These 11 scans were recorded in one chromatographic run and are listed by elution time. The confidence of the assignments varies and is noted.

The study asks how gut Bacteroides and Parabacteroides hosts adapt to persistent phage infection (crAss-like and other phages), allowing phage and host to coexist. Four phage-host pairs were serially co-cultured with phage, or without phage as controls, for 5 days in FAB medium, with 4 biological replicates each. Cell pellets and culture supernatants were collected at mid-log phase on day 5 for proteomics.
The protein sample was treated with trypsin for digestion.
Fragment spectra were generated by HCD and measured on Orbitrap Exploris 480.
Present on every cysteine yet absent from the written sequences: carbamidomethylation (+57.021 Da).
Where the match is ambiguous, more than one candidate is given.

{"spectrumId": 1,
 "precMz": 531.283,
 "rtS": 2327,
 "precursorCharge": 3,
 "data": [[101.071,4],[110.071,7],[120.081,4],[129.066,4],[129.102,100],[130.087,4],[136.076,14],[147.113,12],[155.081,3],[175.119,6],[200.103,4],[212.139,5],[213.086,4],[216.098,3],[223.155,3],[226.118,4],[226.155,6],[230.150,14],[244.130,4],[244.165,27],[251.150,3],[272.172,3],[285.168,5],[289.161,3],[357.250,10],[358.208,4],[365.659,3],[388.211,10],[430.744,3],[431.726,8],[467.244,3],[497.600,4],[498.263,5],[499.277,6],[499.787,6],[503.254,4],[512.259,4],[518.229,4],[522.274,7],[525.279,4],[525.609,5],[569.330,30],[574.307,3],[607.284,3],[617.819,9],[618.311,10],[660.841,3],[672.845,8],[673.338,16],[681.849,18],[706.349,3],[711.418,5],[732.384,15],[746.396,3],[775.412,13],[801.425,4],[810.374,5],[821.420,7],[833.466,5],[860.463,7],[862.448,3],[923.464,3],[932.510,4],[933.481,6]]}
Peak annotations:
y1 147.113
y2 244.165
y3 357.250
y5 569.330
y5(2+) 285.168
y7(2+) 430.744
y10(2+) 574.307
y11(2+) 617.819
y12(2+) 681.849
y13(3+) 497.600
b2 230.150
b3 358.208
b9(2+) 512.259
y1-H2O 129.102
y1-NH3 130.087
y2-H2O 226.155
y12-H2O(2+) 672.845
y12-NH3(2+) 673.338
b2-H2O 212.139
b9-H2O(2+) 503.254
p-H2O(3+) 525.279
p-NH3(3+) 525.609
internal-PD 213.086
internal-QS 216.098
internal-DK 244.130
Q immonium 101.071
Y immonium 136.076
Possible identities: {"TKQSTADKYPDLPK": 0.99}
Elemental formula: C70H114N18O24
Theoretical neutral mass: 1590.8253 Da
Measured neutral mass: 1590.827 Da

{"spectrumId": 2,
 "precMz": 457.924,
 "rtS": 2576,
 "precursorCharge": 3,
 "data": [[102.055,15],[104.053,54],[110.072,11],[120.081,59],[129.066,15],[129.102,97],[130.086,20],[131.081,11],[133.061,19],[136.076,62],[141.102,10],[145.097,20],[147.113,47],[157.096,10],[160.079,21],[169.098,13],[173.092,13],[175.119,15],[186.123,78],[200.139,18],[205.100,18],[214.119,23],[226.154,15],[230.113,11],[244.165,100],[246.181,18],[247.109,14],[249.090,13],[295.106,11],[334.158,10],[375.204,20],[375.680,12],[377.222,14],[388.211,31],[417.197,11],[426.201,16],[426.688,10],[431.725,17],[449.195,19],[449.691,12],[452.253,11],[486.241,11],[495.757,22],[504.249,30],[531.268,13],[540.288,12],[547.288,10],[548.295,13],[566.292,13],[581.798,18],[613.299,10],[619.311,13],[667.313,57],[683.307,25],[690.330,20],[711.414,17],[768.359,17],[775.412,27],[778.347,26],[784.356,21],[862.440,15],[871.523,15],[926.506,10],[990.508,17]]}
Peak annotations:
y1 175.119
y5 547.288
b11-NH3(2+) 540.288
p-NH3(3+) 452.253
E immonium 102.055
Possible identities: {"QIAAIAEKGDVTR": 0.60, "TILAGTGFTYTVK": 0.05}
More than one sequence is compatible with the scan.
Measured neutral mass: 1370.750 Da
Apparently also in the isolation window: M(+15.99)TYEMPK, charge 2, m/z 458.20; its peaks: y1 147.113, y2 244.165, b2 249.090, y3 375.204, y4 504.249, y5 667.313, y6 768.359

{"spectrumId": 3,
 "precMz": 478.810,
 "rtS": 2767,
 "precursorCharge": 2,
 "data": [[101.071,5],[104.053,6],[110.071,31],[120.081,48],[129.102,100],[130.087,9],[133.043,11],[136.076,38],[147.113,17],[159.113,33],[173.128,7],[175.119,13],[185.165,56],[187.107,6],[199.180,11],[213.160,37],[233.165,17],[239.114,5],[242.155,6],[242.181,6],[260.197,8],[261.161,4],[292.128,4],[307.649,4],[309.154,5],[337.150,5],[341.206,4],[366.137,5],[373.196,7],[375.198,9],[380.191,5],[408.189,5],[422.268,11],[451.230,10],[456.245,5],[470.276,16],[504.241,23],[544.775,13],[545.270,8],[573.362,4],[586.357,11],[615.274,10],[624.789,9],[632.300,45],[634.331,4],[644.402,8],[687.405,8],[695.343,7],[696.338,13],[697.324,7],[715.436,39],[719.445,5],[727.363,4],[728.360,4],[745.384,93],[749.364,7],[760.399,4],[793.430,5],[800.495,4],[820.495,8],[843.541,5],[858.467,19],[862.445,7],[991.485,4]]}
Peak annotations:
y1 147.113
y2 260.197
y5 573.362
y6 644.402
y7 715.436
y8(2+) 422.268
y1-H2O 129.102
y1-NH3 130.087
Possible identities: {"IKAALAELK": 0.90}
Elemental formula: C44H81N11O12
Theoretical neutral mass: 955.6066 Da
Measured neutral mass: 955.605 Da
Apparently also in the isolation window: VLLQEAER, charge 2, m/z 479.27; its peaks: y1 175.119, b2 213.160, y3 375.198, y4 504.241, y5 632.300, y6 745.384, y7 858.467

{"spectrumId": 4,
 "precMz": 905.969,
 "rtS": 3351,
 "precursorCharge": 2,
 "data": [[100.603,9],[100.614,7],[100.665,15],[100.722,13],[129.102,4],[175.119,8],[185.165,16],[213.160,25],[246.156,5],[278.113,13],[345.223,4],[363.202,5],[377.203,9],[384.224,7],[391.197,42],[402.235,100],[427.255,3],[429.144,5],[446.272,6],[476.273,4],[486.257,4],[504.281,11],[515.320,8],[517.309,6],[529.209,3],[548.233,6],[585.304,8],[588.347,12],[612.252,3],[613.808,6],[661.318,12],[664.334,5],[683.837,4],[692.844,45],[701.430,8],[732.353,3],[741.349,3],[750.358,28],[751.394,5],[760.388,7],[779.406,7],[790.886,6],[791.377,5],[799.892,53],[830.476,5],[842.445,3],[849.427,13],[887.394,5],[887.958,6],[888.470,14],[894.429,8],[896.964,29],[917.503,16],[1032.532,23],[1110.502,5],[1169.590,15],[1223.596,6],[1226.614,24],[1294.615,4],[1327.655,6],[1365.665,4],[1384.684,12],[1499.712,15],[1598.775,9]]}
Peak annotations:
y1 175.119
y2 246.156
y3 345.223
y4 446.272
y5 517.309
y6 588.347
y7 701.430
y8 830.476
y9 917.503
y10 1032.532
y11 1169.590
y11(2+) 585.304
y12 1226.614
y12(2+) 613.808
y13 1327.655
y13(2+) 664.334
y14 1384.684
y14(2+) 692.844
y15 1499.712
y15(2+) 750.358
y16 1598.775
y16(2+) 799.892
y17(2+) 849.427
b2 213.160
b4 427.255
b8 779.406
b9 894.429
b11 1110.502
b12 1223.596
b14 1365.665
y14-H2O(2+) 683.837
y15-H2O(2+) 741.349
y16-H2O(2+) 790.886
y16-NH3(2+) 791.377
a2 185.165
p-H2O(2+) 896.964
Possible identities: {"IVVDGTGHDSEIAATVAR": 0.99}
Elemental formula: C76H127N23O28
Theoretical neutral mass: 1809.9221 Da
Protein match: Thiamine thiazole synthase (thi4, A0A415MY97)
Protein positions: 161-178
Measured neutral mass: 1809.923 Da

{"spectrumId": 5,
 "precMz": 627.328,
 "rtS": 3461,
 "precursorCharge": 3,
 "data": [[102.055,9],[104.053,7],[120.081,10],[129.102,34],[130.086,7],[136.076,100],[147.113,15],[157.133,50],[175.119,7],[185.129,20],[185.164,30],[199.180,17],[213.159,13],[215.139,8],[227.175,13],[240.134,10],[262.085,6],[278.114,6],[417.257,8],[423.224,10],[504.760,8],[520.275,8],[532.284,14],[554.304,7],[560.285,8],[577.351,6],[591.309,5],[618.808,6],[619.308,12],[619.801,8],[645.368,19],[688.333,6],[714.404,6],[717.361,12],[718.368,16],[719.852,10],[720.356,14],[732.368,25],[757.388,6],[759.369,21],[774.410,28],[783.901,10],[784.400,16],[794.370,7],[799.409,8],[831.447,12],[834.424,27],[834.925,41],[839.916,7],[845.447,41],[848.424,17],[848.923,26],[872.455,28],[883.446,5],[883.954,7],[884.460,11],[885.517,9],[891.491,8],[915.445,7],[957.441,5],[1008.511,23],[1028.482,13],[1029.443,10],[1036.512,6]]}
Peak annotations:
y1 147.113
y3 417.257
y4 532.284
y5 645.368
y6 774.410
y7 845.447
y7(2+) 423.224
y8 1008.511
y8(2+) 504.760
y12(2+) 719.852
y13(2+) 783.901
y14(2+) 848.424
b2 185.129
b7 759.369
b8 872.455
y1-H2O 129.102
y1-NH3 130.086
y6-NH3 757.388
y14-NH3(2+) 839.916
a2 157.133
E immonium 102.055
M immonium 104.053
Y immonium 136.076
y12(2+) iso1 720.356
y13(2+) iso1 784.400
y14(2+) iso1 848.923
Possible identities: {"AIEKADMLYAEIDRNK": 0.90}
Elemental formula: C81H134N22O27S
Theoretical neutral mass: 1878.9509 Da
Measured neutral mass: 1878.962 Da

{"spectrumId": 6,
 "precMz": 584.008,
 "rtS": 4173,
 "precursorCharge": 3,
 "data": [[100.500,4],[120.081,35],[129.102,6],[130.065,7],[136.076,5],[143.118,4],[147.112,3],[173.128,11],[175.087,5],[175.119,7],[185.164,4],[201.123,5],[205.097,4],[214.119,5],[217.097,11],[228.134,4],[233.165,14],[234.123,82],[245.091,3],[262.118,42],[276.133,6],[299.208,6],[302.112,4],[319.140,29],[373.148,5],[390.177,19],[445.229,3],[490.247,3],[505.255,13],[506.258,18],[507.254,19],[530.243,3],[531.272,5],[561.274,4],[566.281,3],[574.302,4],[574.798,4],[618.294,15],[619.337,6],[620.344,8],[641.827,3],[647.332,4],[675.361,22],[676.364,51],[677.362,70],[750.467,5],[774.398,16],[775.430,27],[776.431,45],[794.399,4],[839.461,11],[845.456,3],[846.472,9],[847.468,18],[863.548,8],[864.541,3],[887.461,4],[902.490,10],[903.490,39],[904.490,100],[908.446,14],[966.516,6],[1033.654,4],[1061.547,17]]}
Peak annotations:
y1 175.119
y5 561.274
y6 618.294
y8 774.398
y9 887.461
b2 214.119
b7 750.467
b8 863.548
b10 1033.654
b6-NH3 620.344
Possible identities: {"VNGRIPILLGVGGNNTR": 0.90}
Elemental formula: C75H132N26O22
Theoretical neutral mass: 1749.0009 Da
Measured neutral mass: 1749.002 Da

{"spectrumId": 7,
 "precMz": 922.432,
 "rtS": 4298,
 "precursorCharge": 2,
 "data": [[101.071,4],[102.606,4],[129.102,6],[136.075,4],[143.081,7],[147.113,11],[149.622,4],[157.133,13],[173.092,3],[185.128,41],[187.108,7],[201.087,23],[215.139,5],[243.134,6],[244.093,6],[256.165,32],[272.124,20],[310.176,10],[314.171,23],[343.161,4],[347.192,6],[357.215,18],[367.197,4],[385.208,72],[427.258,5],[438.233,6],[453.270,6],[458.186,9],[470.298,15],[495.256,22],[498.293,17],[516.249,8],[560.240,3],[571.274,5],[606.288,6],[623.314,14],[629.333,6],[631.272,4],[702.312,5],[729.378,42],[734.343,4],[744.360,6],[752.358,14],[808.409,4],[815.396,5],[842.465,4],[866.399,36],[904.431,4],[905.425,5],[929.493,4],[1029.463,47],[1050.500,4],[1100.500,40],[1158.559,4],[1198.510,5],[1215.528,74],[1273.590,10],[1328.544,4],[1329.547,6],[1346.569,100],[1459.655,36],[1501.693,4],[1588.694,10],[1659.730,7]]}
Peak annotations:
y1 147.113
y2 310.176
y4 438.233
y5 495.256
y6 623.314
y7 752.358
y8 866.399
y9 1029.463
y10 1100.500
y11 1215.528
y12 1346.569
y13 1459.655
y14 1588.694
y15 1659.730
b2 185.128
b3 256.165
b4 385.208
b5 498.293
b6 629.333
b7 744.360
b8 815.396
y1-H2O 129.102
y6-NH3 606.288
y7-H2O 734.343
y11-NH3 1198.510
y12-NH3 1329.547
b4-H2O 367.197
a2 157.133
a4 357.215
a5 470.298
internal-AA 143.081
internal-AE-CO 173.092
internal-AE 201.087
internal-EI-CO 215.139
internal-EI 243.134
internal-NE 244.093
internal-AAE 272.124
internal-AEI 314.171
Q immonium 101.071
Y immonium 136.075
Possible identities: {"LAAEIMDAYNEQGGAYK": 0.99}
Elemental formula: C80H122N20O28S
Theoretical neutral mass: 1842.8458 Da
Protein match: Small ribosomal subunit protein uS7 (rpsG, A0A3E4IQH7)
Protein positions: 122-138
Measured neutral mass: 1842.849 Da

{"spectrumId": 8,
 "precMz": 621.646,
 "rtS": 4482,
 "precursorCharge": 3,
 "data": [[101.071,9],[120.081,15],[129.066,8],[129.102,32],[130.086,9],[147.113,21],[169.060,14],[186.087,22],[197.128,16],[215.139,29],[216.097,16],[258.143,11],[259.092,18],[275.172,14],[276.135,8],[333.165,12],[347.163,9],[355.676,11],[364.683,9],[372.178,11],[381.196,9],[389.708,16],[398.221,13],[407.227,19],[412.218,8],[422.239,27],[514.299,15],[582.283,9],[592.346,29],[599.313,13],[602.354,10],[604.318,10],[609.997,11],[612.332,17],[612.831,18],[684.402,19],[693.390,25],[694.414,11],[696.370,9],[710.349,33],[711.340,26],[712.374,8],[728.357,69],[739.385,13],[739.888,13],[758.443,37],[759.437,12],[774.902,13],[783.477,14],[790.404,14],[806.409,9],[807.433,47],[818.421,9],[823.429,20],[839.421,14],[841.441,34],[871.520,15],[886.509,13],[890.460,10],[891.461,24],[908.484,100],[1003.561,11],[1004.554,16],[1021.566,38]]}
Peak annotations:
y7 886.509
y12(2+) 739.385
y13(2+) 774.902
y14(2+) 839.421
b2 186.087
b2-NH3 169.060
Q immonium 101.071
F immonium 120.081
y12(2+) iso1 739.888
Possible identities: {"GQEASFDEILENVKQR": 0.90}
Elemental formula: C79H127N23O29
Theoretical neutral mass: 1861.9170 Da
Measured neutral mass: 1861.916 Da
Apparently also in the isolation window: ELKDQNILTNTGLFQK, charge 3, m/z 621.34; its peaks: y1 147.113, y2 275.172, y3 422.239, y5 592.346, y6 693.390, b6 728.357, y7 807.433, b7 841.441, y8 908.484, y9 1021.566

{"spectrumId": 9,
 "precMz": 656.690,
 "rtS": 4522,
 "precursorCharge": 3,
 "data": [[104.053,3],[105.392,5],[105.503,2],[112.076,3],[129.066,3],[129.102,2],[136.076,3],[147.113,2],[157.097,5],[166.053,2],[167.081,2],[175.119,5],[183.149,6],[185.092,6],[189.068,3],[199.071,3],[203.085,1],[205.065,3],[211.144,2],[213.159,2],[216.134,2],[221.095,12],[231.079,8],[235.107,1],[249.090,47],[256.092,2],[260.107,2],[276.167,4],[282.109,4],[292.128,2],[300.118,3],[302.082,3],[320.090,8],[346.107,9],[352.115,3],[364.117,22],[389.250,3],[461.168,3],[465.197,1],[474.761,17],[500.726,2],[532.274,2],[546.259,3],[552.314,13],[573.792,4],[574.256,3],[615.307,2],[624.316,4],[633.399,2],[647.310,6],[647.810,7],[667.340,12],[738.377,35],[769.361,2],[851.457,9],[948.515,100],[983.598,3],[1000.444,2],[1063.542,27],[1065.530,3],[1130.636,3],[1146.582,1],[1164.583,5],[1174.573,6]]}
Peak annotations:
y1 147.113
y5 633.399
y10 1130.636
b2 189.068
b3 260.107
y1-H2O 129.102
M immonium 104.053
Y immonium 136.076
Possible identities: {"MGATYVSKPGETLPIYLK": 0.90}
Elemental formula: C91H146N20O26S
Theoretical neutral mass: 1967.0438 Da
Measured neutral mass: 1967.048 Da
Apparently also in the isolation window: M(+15.99)TDPIADYLTR, charge 2, m/z 656.32; its peaks: y1 175.119, b2 249.090, y2 276.167, b3 364.117, y3 389.250, b4 461.168, y4 552.314, b5 574.256, y5 667.340, y6 738.377, y7 851.457, y8 948.515, y9 1063.542, y10 1164.583

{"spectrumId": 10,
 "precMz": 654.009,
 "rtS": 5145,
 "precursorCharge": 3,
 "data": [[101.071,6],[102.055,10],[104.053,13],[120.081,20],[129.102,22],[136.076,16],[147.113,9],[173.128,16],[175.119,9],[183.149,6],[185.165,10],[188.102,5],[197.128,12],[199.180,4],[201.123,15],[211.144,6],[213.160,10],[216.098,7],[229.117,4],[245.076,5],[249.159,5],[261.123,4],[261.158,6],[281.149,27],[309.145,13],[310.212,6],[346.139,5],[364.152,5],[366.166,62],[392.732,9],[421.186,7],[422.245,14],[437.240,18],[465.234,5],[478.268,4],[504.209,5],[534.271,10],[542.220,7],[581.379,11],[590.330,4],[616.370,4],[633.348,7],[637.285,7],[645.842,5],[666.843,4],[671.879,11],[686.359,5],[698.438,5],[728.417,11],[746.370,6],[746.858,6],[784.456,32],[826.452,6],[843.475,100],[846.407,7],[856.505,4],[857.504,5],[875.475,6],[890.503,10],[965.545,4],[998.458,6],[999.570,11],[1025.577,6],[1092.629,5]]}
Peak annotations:
y1 147.113
y6 616.370
y8 784.456
y8(2+) 392.732
b2 201.123
y1-H2O 129.102
a2 173.128
E immonium 102.055
M immonium 104.053
Y immonium 136.076
Possible identities: {"TVIVEPYENMPAAEVGLK": 0.60}
Measured neutral mass: 1959.005 Da

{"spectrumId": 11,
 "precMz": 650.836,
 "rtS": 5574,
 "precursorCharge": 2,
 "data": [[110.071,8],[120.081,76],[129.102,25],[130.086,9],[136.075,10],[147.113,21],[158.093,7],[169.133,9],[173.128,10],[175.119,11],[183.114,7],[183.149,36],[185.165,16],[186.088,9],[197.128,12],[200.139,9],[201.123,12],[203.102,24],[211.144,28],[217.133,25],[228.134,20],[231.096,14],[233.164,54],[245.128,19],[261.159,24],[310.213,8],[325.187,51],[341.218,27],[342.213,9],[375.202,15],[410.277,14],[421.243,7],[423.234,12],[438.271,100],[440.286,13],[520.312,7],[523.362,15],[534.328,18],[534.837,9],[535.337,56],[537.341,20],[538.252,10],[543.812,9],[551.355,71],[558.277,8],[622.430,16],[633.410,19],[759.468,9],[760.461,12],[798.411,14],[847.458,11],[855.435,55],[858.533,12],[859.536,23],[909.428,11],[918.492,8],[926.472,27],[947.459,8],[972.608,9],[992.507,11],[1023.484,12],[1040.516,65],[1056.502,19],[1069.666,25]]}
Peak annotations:
y1 175.119
y3 423.234
y6 798.411
y7 855.435
y8 926.472
y9 1040.516
b2 261.159
b3 375.202
y1-NH3 158.093
y9-NH3 1023.484
a2 233.164
F immonium 120.081
Possible identities: {"FLNAGFIDTFR": 0.99}
Elemental formula: C62H89N15O16
Theoretical neutral mass: 1299.6612 Da
Measured neutral mass: 1299.657 Da